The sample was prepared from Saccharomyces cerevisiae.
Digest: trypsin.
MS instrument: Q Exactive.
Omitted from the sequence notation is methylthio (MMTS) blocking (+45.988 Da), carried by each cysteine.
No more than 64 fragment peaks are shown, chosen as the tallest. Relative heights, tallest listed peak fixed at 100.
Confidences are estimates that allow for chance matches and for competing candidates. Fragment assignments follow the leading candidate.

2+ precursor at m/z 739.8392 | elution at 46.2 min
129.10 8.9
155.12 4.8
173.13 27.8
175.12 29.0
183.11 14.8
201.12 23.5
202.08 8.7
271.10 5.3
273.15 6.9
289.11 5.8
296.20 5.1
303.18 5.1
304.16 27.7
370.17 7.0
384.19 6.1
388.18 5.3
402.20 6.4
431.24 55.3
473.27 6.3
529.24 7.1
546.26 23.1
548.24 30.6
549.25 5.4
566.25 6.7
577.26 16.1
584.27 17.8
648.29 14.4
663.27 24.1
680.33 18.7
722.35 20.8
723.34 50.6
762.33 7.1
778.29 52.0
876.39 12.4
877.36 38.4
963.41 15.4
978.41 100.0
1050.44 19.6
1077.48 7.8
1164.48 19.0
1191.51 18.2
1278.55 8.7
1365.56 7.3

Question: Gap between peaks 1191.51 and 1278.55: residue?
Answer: With a residue mass of 87.03, serine (S) matches the gap of 87.04.

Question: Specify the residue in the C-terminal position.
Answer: Residue: arginine (R).

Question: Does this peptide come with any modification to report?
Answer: The answer is no.

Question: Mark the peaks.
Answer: 173.13 [a2], 175.12 [y1], 183.11 [b2-H2O], 201.12 [b2], 202.08 [internal NS], 289.11 [internal SSGG], 384.19 [b5-H2O], 402.20 [b5], 548.24 [y5], 663.27 [y6], 778.29 [y7], 877.36 [y8], 978.41 [y9], 1077.48 [y10], 1191.51 [y12], 1278.55 [y13], 1365.56 [y14]

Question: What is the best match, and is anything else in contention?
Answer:
#1 LSSGGVTVDDGNSDR - 0.99

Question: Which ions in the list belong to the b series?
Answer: b2 and b5.

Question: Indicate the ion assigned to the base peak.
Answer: That peak, m/z 978.41, is y9: the last 9 residues (TVDDGNSDR), charge 1+.

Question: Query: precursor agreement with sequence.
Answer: The theoretical value, m/z 739.8395, yields a relative error of -0.4 ppm.

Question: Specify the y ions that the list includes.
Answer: y1, y5, y6, y7, y8, y9, y10, y12, y13 and y14.